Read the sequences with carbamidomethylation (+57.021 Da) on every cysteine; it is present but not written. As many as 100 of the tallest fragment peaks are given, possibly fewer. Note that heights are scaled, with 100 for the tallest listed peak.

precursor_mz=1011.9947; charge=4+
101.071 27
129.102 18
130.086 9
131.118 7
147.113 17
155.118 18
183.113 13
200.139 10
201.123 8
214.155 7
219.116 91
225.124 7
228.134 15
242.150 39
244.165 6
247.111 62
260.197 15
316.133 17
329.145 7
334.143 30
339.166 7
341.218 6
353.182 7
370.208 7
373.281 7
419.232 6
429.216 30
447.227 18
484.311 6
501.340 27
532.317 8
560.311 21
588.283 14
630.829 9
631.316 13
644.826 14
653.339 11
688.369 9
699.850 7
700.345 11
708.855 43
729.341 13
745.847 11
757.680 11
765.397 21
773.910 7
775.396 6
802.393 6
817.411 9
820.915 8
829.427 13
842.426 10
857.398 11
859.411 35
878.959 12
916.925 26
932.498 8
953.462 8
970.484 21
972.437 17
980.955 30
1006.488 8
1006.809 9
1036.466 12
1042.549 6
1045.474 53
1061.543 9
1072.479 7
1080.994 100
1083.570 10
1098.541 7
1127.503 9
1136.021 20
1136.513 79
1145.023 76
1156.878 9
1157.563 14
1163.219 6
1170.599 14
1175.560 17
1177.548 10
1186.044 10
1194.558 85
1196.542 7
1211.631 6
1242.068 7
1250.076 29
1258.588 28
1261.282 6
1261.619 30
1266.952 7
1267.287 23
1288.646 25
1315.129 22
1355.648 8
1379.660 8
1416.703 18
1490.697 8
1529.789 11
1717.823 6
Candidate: M[Oxidation]VSLLQEKN[Deamidated]DLQLQVQAEQDNLNDAEERCDQLIK - probable, 95%
Error: +2.0 ppm
Intensity explained: 84%
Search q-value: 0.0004
Source protein: Myosin-6 (MYH6, P13533)
Taxon: Homo sapiens
Neutral mass: 4043.950 Da
Explained peaks:
147.11: y1
260.20: y2
373.28: y3
501.34: y4
932.50: y7
1061.54: y8
1261.62: y10
631.32: y10^2
1490.70: y12
745.85: y12^2
802.39: y13^2
1717.82: y14
859.41: y14^2
916.93: y15^2
980.96: y16^2
1045.47: y17^2
1080.99: y18^2
1145.02: y19^2
1194.56: y20^2
1258.59: y21^2
1315.13: y22^2
1266.95: y32^3
247.11: b2
334.14: b3
447.23: b4
560.31: b5
688.37: b6
817.41: b7
1175.56: b10
588.28: b10^2
1288.65: b11
644.83: b11^2
1416.70: b12
708.86: b12^2
1529.79: b13
765.40: b13^2
829.43: b14^2
878.96: b15^2
129.10: y1-H2O
130.09: y1-NH3
484.31: y4-NH3
972.44: y16-NH3^2
1036.47: y17-H2O^2
1072.48: y18-NH3^2
1136.02: y19-H2O^2
1136.51: y19-NH3^2
1186.04: y20-NH3^2
1250.08: y21-NH3^2
183.11: b2-CH4SO
316.13: b3-H2O
429.22: b4-H2O
699.85: b12-H2O^2
700.35: b12-NH3^2
820.92: b14-NH3^2
1098.54: b19-NH3^2
219.12: a2
419.23: a4
532.32: a5
200.14: internal QV-CO
201.12: internal SL
214.16: internal LQ-CO
228.13: internal QV
242.15: internal LQ
329.15: internal QAE
341.22: internal LQV
370.21: internal QLQ
101.07: Q immonium
1267.29: y32^3 M+1

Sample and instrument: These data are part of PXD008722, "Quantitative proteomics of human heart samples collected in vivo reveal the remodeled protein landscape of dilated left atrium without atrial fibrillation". Sample: Homo sapiens. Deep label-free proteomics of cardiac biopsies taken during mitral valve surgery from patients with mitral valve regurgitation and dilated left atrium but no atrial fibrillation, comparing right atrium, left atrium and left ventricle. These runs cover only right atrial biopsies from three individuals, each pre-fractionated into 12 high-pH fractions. Conditions of this sample: material: right atrium biopsy; clinical group: mitral valve regurgitation; fraction: 7. The peptides result from digestion with trypsin. Tandem mass spectra were obtained on Q Exactive by means of HCD fragmentation.